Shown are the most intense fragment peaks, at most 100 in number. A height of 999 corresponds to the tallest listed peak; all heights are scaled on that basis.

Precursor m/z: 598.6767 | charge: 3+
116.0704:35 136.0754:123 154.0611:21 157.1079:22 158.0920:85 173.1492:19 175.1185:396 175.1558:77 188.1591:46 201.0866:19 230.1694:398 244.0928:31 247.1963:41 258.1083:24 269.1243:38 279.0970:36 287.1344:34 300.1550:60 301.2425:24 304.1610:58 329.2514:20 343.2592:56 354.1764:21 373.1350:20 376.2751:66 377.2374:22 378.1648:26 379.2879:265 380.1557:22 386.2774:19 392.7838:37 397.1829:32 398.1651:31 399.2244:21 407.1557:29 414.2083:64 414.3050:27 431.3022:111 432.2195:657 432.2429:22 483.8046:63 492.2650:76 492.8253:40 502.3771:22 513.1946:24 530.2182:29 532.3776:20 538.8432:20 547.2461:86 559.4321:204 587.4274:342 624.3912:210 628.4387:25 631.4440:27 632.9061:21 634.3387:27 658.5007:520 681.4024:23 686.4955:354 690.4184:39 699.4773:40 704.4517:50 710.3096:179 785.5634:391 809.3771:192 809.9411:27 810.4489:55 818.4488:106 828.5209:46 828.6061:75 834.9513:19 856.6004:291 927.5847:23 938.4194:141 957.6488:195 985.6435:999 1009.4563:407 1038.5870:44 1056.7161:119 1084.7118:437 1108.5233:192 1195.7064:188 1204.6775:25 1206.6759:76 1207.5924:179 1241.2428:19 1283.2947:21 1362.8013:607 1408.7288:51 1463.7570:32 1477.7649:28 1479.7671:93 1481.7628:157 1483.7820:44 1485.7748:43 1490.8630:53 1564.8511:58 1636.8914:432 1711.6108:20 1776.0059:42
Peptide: [TMT6plex]-K[TMT6plex]VVAEVYDQER
Estimated confidence: 99%
Chemical formula: C74[13C]8H134N18[15N]2O24 | Explained intensity: 73% | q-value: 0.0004 | From protein: Poly(U)-binding-splicing factor PUF60 (Puf60, Q3UEB3) | Measured neutral mass: 1793.008 Da
Peak assignments: b5 985.6435 | y3 432.2195 | b8 1362.8013 | a2 658.5007 | b6 1084.7118 | y8 1009.4563 | tag ion 230.1694 | y1 175.1185 | b3 785.5634 | b2 686.4955 | b1 587.4274 | b4 856.6004 | b7²⁺ 624.3912 | a1 559.4321 | a5 957.6488 | y6 809.3771 | y9 1108.5233 | y10 1207.5924 | y5 710.3096 | y7 938.4194 | immonium Y 136.0754 | a6 1056.7161 | y4 547.2461 | y1-NH3 158.0920 | a4 828.6061 | y3-H2O 414.2083 | internal-VAE 300.1550 | y2 304.1610 | b10²⁺ 810.4489 | b9 1490.8630 | internal-YD 279.0970 | y2-NH3 287.1344 | internal-DQ 244.0928 | internal-YDQ 407.1557 | y4-NH3 530.2182 | internal-VYD 378.1648 | internal-QE 258.1083 | y1-H2O 157.1079 | internal-VVAE 399.2244 | internal-DQE 373.1350 | internal-AE 201.0866

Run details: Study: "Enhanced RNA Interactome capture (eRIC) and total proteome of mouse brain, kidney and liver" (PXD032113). The analysed material came from Mus musculus. Proteolytic enzyme: trypsin. Data were collected on Orbitrap Fusion Lumos.